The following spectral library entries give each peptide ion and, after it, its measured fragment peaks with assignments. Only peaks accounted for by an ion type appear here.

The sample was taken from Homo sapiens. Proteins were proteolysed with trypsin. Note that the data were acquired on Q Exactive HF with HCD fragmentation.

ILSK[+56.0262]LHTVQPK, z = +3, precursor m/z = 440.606
* 101.0717 -> 7 imm(Q)
* 110.0717 -> 12 imm(H)
* 129.1026 -> 34 y1-H2O
* 147.1133 -> 15 y1
* 173.1291 -> 6 internal LS-CO
* 199.1809 -> 72 a2
* 201.1242 -> 7 internal LS
* 226.1552 -> 21 y2-H2O
* 227.1765 -> 10 b2
* 244.1660 -> 88 y2
* 272.1608 -> 31 internal SK[+56.0262]
* 354.2151 -> 6 y3-H2O
* 367.2351 -> 18 internal LSK[+56.0262]-H2O
* 372.2289 -> 6 y3
* 385.2455 -> 18 internal LSK[+56.0262]
* 403.2359 -> 6 y7-NH3++
* 411.7465 -> 6 y7++
* 466.2422 -> 11 internal HTVQ
* 471.2957 -> 6 y4
* 503.8062 -> 13 y8++
* 522.3071 -> 9 internal SK[+56.0262]LH
* 538.3179 -> 10 y9-H2O++
* 547.3232 -> 100 y9++
* 572.3428 -> 24 y5
* 594.8643 -> 12 y10-H2O++
* 603.8646 -> 50 y10++
* 691.3922 -> 6 y6-H2O
* 709.4003 -> 46 y6
* 822.4869 -> 36 y7
How sure: high, 90%

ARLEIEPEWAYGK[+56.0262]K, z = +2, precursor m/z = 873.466
* 129.1025 -> 43 y1-H2O
* 130.0866 -> 33 y1-NH3
* 136.0761 -> 32 imm(Y)
* 147.1132 -> 55 y1
* 159.0913 -> 12 imm(W)
* 331.2340 -> 30 y2
* 388.2549 -> 43 y3
* 405.2099 -> 12 internal YGK[+56.0262]
* 551.3178 -> 27 y4
* 622.3548 -> 18 y5
* 712.3979 -> 44 b6
* 808.4350 -> 13 y6
* 864.4588 -> 100 precursor-H2O++
* 938.4948 -> 37 b8
* 1034.5245 -> 27 y8
* 1124.5728 -> 30 b9
* 1195.6113 -> 29 b10
* 1330.6812 -> 22 a11
* 1358.6852 -> 31 b11
* 1415.7047 -> 19 b12
* 1599.8164 -> 21 b13
How sure: high, 90%

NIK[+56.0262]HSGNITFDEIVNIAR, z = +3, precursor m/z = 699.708
* 175.1192 -> 25 y1
* 185.1653 -> 11 internal IV-CO
* 200.1399 -> 37 a2
* 213.1610 -> 6 internal IV
* 214.1204 -> 5 internal VN
* 221.1290 -> 18 internal TF-CO
* 228.1346 -> 14 b2
* 245.0759 -> 13 internal DE
* 246.1568 -> 14 y2
* 249.1251 -> 7 internal TF
* 263.1029 -> 14 internal FD
* 322.1881 -> 8 internal K[+56.0262]H
* 359.2381 -> 11 y3
* 364.1509 -> 12 internal TFD
* 392.1461 -> 12 internal FDE
* 404.2095 -> 11 b7++
* 412.2549 -> 10 b3
* 456.2593 -> 6 y4-NH3
* 460.7515 -> 8 b8++
* 473.2849 -> 46 y4
* 502.2725 -> 12 b9-H2O++
* 511.2762 -> 18 b9++
* 549.3184 -> 8 b4
* 572.3530 -> 100 y5
* 636.3505 -> 6 b5
* 642.3193 -> 9 b11++
* 665.3788 -> 5 a6
* 685.4377 -> 53 y6
* 693.3669 -> 13 b6
* 790.3943 -> 7 b7-NH3
* 796.4739 -> 10 y7-H2O
* 807.4135 -> 51 b7
* 814.4805 -> 53 y7
* 892.5003 -> 7 a8
* 911.5024 -> 5 y8-H2O
* 920.5001 -> 36 b8
* 929.5073 -> 85 y8
* 1003.5394 -> 25 b9-H2O
* 1021.5540 -> 11 b9
* 1076.5762 -> 66 y9
* 1177.6260 -> 29 y10
* 1283.6511 -> 5 b11
* 1412.6884 -> 11 b12
How sure: high, 90%